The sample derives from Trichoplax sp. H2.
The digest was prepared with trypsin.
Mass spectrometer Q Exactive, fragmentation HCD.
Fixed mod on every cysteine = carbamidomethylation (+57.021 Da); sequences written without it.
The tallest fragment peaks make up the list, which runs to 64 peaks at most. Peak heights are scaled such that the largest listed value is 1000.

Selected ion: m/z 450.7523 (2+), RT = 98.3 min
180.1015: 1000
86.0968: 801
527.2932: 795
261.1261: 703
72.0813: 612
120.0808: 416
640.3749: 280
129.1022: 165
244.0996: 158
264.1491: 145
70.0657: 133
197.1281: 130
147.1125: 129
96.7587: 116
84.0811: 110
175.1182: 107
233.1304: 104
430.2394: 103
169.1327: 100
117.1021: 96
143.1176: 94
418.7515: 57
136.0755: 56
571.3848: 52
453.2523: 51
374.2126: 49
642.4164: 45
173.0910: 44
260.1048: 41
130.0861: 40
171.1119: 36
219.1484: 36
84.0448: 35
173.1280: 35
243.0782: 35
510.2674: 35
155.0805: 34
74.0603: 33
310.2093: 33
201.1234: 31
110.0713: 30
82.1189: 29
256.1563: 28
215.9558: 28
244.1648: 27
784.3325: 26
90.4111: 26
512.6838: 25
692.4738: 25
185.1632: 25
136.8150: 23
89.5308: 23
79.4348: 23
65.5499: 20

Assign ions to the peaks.
70.0657: imm. P; 86.0968: imm. L/I; 175.1182: y1; 197.1281: b2-CH4SO; 233.1304: a2; 261.1261: b2; 264.1491: y5 2+; 310.2093: b3-CH4SO; 374.2126: b3; 418.7515: precursor-CH4SO 2+; 430.2394: y4; 453.2523: b4-H2O; 510.2674: y5-NH3; 527.2932: y5; 640.3749: y6

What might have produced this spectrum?
LM(ox)LPPSAR (firm, 99%)

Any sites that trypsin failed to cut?
There are none.